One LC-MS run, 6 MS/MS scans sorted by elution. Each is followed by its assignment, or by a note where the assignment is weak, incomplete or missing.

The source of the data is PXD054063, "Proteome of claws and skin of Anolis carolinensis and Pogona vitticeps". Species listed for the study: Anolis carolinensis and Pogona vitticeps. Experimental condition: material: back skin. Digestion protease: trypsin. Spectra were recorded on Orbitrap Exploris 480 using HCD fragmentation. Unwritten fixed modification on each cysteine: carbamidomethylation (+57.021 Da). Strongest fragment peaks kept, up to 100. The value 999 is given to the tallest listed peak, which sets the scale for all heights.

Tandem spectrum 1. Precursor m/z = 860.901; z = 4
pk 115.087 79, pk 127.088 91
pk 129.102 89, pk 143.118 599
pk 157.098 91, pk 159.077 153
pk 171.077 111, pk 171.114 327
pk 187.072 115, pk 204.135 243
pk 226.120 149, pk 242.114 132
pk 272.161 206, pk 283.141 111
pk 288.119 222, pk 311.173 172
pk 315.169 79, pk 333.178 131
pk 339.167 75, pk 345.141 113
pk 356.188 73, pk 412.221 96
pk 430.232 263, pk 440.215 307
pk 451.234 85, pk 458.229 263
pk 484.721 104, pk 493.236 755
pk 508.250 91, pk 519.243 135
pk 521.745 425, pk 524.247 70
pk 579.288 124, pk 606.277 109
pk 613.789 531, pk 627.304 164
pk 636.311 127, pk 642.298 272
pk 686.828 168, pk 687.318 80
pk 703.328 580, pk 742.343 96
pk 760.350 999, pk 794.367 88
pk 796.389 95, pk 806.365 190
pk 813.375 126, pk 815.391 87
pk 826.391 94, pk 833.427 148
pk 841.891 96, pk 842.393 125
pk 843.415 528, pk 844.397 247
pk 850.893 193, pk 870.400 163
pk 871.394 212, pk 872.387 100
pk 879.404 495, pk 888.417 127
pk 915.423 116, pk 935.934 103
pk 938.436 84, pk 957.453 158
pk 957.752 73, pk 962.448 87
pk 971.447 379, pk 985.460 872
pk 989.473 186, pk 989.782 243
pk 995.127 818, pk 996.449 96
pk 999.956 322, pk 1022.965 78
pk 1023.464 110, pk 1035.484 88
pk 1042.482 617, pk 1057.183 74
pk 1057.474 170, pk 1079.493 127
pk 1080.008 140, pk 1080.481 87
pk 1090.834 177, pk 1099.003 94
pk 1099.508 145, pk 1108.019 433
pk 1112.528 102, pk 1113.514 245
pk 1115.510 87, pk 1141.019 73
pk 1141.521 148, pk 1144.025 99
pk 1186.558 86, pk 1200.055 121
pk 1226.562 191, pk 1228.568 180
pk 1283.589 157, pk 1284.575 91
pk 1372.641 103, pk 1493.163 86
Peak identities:
204.135: y2 +GK
333.178: y3 +E
519.243: y5 +GE
606.277: y6 +S
703.328: y7 +P
760.350: y8 +G
888.417: y9 +Q
985.460: y10 +P
493.236: y10²⁺
1042.482: y11 +G
521.745: y11²⁺
1113.514: y12 +A
1226.562: y13 +P(+15.99)
613.789: y13²⁺
1283.589: y14 +G
642.298: y14²⁺
806.365: y18²⁺
1035.484: y23²⁺
938.436: y31³⁺
957.453: y32³⁺ +G
995.127: y33³⁺ +P(+15.99)
1090.834: y36³⁺ +TGE
171.114: b2 +GL
272.161: b3 +T
458.229: b5 +GE
915.423: b20²⁺
1079.493: b24²⁺
1108.019: b25²⁺ +G
1200.055: b27²⁺ +P(+15.99)A
1228.568: b28²⁺ +G
129.102: y1-H2O
315.169: y3-H2O
742.343: y8-H2O
870.400: y9-H2O
484.721: y10-NH3²⁺
1141.521: y25-H2O²⁺
311.173: b4-H2O
440.215: b5-H2O
794.367: b9-H2O
842.393: b19-NH3²⁺
1099.003: b25-H2O²⁺
1099.508: b25-NH3²⁺
143.118: a2
430.232: a5
159.077: int. TG
171.077: int. P(+15.99)G
187.072: int. GE
226.120: int. PQ
242.114: int. GP(+15.99)A
283.141: int. GPQ
288.119: int. TGE
339.167: int. P(+15.99)AGP
345.141: int. GETG
524.247: int. P(+15.99)AGPQG
Candidate: GLTGEP(+15.99)GP(+15.99)AGSKGETGSKGEP(+15.99)GSAGP(+15.99)AGPQGPSGEEGK
Confidence in the match: 60%
Close rivals: -

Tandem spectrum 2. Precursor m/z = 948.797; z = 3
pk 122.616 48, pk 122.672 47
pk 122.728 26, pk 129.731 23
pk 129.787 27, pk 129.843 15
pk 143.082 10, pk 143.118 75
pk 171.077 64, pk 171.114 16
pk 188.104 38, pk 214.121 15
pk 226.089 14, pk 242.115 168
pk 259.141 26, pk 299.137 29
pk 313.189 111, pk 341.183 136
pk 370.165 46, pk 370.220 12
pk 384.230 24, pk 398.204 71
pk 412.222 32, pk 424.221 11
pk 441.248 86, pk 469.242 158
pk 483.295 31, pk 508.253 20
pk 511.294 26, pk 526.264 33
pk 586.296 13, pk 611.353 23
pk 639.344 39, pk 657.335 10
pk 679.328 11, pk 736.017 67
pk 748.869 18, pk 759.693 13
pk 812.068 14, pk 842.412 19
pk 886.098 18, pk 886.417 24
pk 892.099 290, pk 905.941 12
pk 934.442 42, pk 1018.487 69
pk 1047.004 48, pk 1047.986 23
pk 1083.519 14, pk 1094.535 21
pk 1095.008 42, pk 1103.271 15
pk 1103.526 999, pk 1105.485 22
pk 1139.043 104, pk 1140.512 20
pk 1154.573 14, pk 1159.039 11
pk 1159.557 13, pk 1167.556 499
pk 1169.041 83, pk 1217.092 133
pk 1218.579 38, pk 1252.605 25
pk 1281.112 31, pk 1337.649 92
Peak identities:
586.296: y6
657.335: y7 +A
842.412: y9 +GQ
1083.519: y12 +GP(+15.99)A
1154.573: y13 +A
748.869: y16²⁺ +RGE
905.941: y20²⁺
934.442: y21²⁺ +G
1018.487: y23²⁺ +PA
1047.004: y24²⁺ +G
1103.526: y25²⁺ +P(+15.99)
1139.043: y26²⁺ +A
1167.556: y27²⁺ +G
1217.092: y28²⁺ +V
1252.605: y29²⁺ +A
1281.112: y30²⁺ +G
1337.649: y31²⁺ +P(+15.99)
892.099: y31³⁺
171.114: b2 +GI
341.183: b4 +P(+15.99)G
412.222: b5 +A
511.294: b6 +V
639.344: b8 +GA
1094.535: b26²⁺
1095.008: y25-NH3²⁺
1159.039: y27-NH3²⁺
143.118: a2
313.189: a4
483.295: a6
611.353: a8
143.082: int. P(+15.99)G-CO
171.077: int. P(+15.99)G
242.115: int. P(+15.99)GA
299.137: int. GAP(+15.99)G
398.204: int. P(+15.99)GAVG
469.242: int. P(+15.99)GAVGA
Candidate: GIP(+15.99)GAVGAP(+15.99)GPAGGAGERGEAGP(+15.99)AGQAGPP(+15.99)GSR
Confidence in the match: 70%
Close rivals: -

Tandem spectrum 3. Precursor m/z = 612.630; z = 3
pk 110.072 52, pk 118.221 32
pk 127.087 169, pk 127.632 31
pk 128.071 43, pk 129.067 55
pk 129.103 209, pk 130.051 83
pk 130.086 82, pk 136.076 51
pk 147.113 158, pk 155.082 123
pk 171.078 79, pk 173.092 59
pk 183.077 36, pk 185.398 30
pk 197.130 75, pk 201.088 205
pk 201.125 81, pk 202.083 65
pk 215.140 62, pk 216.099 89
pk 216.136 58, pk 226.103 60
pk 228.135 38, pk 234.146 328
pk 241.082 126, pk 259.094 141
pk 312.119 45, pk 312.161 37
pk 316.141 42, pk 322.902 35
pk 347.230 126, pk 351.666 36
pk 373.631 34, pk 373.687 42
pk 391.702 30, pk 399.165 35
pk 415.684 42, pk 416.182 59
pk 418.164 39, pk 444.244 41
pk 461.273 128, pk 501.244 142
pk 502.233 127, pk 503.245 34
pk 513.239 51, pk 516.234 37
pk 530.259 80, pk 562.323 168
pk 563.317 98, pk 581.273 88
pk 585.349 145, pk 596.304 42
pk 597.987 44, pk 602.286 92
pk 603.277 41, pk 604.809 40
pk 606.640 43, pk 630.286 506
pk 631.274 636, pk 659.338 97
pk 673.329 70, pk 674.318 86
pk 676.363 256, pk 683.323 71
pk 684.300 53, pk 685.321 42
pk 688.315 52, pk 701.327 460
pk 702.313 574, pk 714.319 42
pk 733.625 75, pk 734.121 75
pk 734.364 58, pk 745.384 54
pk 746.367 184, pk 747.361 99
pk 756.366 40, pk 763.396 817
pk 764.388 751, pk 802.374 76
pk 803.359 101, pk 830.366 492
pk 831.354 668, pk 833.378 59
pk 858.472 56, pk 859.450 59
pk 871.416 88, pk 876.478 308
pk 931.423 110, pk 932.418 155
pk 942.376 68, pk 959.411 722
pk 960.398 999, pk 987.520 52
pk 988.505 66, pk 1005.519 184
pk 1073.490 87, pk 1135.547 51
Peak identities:
147.113: y1 +K
234.146: y2 +S
347.230: y3 +L
461.273: y4 +N
562.323: y5 +T
676.363: y6 +N
763.396: y7 +S
876.478: y8 +L
1005.519: y9 +E
502.233: b4
631.274: b5 +E
316.141: b5²⁺
702.313: b6 +A
831.354: b7 +E
416.182: b7²⁺
960.398: b8 +E
1073.490: b9 +L
688.315: b12²⁺ +SNT
129.103: y1-H2O
130.086: y1-NH3
216.136: y2-H2O
444.244: y4-NH3
659.338: y6-NH3
745.384: y7-H2O
746.367: y7-NH3
373.687: y7-NH3²⁺
858.472: y8-H2O
859.450: y8-NH3
987.520: y9-H2O
988.505: y9-NH3
684.300: b6-H2O
942.376: b8-H2O
603.277: a5
674.318: a6
803.359: a7
173.092: int. EA-CO
183.077: int. EA-H2O
201.088: int. EA
201.125: int. LS
202.083: int. SN
216.099: int. NT
228.135: int. NL
241.082: int. EE-H2O
259.094: int. EE
Candidate: RQ(+0.98)SEEAEELSNTNLSK
Confidence in the match: 90%
Close rivals: -
Elemental formula: C73H122N22O33

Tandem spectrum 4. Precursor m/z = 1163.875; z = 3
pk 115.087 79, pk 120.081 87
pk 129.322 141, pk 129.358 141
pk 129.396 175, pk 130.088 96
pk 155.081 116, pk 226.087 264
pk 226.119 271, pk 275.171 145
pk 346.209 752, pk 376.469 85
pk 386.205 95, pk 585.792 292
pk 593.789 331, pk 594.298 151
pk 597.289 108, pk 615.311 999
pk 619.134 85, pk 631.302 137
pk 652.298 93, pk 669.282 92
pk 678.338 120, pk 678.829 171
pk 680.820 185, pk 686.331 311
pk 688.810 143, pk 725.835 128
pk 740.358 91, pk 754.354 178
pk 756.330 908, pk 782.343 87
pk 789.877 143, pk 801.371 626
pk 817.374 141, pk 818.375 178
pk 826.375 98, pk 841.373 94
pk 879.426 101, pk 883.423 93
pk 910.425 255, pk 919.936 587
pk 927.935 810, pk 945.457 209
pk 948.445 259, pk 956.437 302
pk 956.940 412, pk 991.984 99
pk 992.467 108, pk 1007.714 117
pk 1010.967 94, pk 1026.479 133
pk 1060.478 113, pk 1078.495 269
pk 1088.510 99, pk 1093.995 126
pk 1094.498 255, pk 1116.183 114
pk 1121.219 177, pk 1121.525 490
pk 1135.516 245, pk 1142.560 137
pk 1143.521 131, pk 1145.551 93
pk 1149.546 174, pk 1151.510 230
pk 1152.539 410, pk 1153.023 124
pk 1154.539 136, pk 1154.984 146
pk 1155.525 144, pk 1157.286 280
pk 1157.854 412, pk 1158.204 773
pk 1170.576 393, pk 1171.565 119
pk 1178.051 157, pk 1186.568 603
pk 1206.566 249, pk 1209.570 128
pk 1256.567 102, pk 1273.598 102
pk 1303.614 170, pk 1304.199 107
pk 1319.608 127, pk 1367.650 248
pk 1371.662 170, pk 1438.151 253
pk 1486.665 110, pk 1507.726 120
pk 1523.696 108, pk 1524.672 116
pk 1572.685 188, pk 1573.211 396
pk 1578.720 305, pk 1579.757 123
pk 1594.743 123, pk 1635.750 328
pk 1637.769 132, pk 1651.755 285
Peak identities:
275.171: y3 +GAK
346.209: y4 +A
631.302: y7 +P(+15.99)GD
817.374: y9 +GE
945.457: y10 +K
1186.568: y13 +P(+15.99)GA
593.789: y13²⁺
1371.662: y15 +GQ
686.331: y15²⁺
1486.665: y16 +D
927.935: y20²⁺
956.437: y21²⁺ +G
1093.995: y24²⁺ +GFA
1178.051: y26²⁺ +PA
1206.566: y27²⁺ +G
1367.650: y31²⁺
756.330: b8
1078.495: b12
1135.516: b13 +G
1303.614: b15 +PA
652.298: b15²⁺
680.820: b16²⁺ +G
754.354: b17²⁺ +F
1578.720: b18 +A
789.877: b18²⁺
1635.750: b19 +G
818.375: b19²⁺
1088.510: b25²⁺
1152.539: b26²⁺ +Q
1572.685: b35²⁺
130.088: y1-NH3
1060.478: b12-H2O
1143.521: b26-H2O²⁺
1157.854: precursor-H2O³⁺
1158.204: precursor-NH3³⁺
155.081: int. PG
226.119: int. GPA
386.205: int. AKGE
120.081: imm F
956.940: y21²⁺ iso1
1094.498: y24²⁺ iso1
Candidate: GAP(+15.99)GDRGEPGPAGPAGFAGPP(+15.99)GTDGQP(+15.99)GAKGEP(+15.99)GDAGAK
Confidence in the match: 35%
Close rivals: -

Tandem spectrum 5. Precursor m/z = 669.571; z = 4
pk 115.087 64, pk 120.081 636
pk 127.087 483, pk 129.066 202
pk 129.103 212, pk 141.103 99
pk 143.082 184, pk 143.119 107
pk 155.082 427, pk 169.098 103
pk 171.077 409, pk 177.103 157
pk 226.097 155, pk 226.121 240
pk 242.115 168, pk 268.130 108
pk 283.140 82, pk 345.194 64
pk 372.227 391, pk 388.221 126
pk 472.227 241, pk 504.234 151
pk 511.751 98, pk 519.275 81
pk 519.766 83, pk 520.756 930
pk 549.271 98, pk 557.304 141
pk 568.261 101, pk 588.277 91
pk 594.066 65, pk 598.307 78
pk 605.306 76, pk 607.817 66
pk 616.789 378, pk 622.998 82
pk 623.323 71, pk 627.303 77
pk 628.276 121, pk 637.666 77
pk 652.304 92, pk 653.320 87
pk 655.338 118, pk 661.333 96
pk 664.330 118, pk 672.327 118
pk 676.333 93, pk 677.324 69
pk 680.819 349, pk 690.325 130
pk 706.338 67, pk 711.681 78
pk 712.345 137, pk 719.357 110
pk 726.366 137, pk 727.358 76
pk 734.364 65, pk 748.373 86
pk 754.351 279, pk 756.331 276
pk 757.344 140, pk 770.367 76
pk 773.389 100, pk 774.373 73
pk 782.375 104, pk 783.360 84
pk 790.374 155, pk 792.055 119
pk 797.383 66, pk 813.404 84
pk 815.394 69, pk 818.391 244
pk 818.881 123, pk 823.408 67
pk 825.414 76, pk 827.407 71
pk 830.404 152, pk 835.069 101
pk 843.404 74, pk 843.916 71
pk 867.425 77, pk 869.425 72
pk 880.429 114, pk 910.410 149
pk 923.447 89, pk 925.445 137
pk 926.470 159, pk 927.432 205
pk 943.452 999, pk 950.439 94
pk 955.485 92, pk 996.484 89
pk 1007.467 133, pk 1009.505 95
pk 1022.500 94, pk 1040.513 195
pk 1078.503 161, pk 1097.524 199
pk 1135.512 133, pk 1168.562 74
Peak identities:
372.227: y4
557.304: y6 +GQ
672.327: y7 +D
773.389: y8 +T
830.404: y9 +G
943.452: y10 +P(+15.99)
472.227: y10²⁺
1040.513: y11 +P
520.756: y11²⁺
1097.524: y12 +G
549.271: y12²⁺
1168.562: y13 +A
129.066: b2 +GA
242.115: b3 +P(+15.99)
756.331: b8
910.410: b10 +PG
1007.467: b11 +P
504.234: b11²⁺
1078.503: b12 +A
1135.512: b13 +G
568.261: b13²⁺
616.789: b14²⁺ +P
652.304: b15²⁺ +A
680.819: b16²⁺ +G
754.351: b17²⁺ +F
818.391: b19²⁺ +AG
923.447: b21²⁺ +PP(+15.99)
129.103: y1-H2O
925.445: y10-H2O
1022.500: y11-H2O
511.751: y11-H2O²⁺
790.374: y18-H2O²⁺
127.087: int. PG-CO
141.103: int. PA-CO
143.082: int. P(+15.99)G-CO
155.082: int. PG
169.098: int. PA
171.077: int. P(+15.99)G
226.121: int. QP
268.130: int. GPP(+15.99)
283.140: int. GQP
628.276: int. P(+15.99)GDRGE
120.081: imm F
Candidate: GAP(+15.99)GDRGEPGPAGPAGFAGPP(+15.99)GTDGQPGAK
Confidence in the match: 65%
Close rivals: -

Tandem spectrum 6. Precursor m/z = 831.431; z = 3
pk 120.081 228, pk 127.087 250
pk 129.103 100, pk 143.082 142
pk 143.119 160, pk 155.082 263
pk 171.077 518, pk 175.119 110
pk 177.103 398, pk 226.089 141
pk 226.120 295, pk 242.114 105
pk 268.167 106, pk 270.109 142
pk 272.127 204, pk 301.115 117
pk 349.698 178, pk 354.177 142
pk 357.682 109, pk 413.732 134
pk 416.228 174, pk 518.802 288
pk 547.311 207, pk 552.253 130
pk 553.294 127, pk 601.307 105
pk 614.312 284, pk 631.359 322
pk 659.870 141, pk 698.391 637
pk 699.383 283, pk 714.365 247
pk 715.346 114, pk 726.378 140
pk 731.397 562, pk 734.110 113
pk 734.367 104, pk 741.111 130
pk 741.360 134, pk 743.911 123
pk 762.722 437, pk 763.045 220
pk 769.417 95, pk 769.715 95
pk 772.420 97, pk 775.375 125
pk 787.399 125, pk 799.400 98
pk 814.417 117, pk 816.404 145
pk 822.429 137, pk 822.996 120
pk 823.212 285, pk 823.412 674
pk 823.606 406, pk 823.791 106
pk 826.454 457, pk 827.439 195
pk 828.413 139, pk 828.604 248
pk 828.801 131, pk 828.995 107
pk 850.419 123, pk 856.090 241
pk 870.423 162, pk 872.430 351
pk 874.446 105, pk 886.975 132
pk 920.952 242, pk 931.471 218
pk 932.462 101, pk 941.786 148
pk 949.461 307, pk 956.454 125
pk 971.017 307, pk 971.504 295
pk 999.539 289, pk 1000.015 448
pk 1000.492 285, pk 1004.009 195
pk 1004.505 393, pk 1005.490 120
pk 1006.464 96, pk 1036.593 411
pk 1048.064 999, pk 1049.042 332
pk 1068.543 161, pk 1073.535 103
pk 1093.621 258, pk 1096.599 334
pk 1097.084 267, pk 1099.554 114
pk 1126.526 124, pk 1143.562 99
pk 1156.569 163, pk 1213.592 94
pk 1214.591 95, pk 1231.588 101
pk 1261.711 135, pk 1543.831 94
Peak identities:
175.119: y1 +R
698.391: y7
349.698: y7²⁺
769.417: y8 +A
826.454: y9 +G
413.732: y9²⁺
1036.593: y11 +PI
518.802: y11²⁺
1093.621: y12 +G
547.311: y12²⁺
1261.711: y14 +PA
631.359: y14²⁺
659.870: y15²⁺ +G
743.911: y17²⁺ +PA
1543.831: y18 +G
772.420: y18²⁺
886.975: y21²⁺ +GAT
971.017: y23²⁺ +PA
999.539: y24²⁺ +G
1048.064: y25²⁺ +P
1096.599: y26²⁺ +P
301.115: b4
1006.464: b13
1231.588: b16 +PAG
814.417: y19-NH3²⁺
226.120: int. AGP
242.114: int. GAP(+15.99)
268.167: int. GPI
Candidate: GDAGPPGPAGATGPAGPAGPIGAP(+15.99)GPKGAR
Confidence in the match: 65%
Close rivals: -